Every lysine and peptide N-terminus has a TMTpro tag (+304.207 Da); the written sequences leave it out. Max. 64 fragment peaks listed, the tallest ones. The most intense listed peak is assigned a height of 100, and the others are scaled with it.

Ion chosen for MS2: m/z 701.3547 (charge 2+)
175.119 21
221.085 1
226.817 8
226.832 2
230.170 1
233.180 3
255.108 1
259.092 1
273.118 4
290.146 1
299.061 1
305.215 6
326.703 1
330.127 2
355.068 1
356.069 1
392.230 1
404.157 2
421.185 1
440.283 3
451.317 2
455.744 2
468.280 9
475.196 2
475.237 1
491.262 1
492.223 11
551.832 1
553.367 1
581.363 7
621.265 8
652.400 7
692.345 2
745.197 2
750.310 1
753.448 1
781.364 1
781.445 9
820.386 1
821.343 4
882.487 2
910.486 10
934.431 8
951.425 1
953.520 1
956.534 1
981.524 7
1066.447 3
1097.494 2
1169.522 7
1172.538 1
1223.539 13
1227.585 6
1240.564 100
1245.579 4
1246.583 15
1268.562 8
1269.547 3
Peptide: YLAEQ[Deamidated]AMDR, confident, 99%
Monoisotopic mass: 1400.6931 Da
Mass error: +1.3 ppm
Explained intensity: 41%
Fragment assignments:
y1	175.12
y2-NH3	273.12
y2	290.15
tag ion	305.22
int AEQ[Deamidated]	330.13
y3-NH3	404.16
y3	421.19
a1	440.28
b1	468.28
y4-NH3	475.20
y4	492.22
a2	553.37
b2	581.36
y5	621.27
b3	652.40
parent-H2O++	692.35
y6	750.31
a4	753.45
b4	781.45
y7	821.34
a5	882.49
b5	910.49
y8	934.43
b6	981.52
b8	1227.59

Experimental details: The peptides come from proteins digested with trypsin. What were the spectra measured on? Orbitrap Fusion Lumos.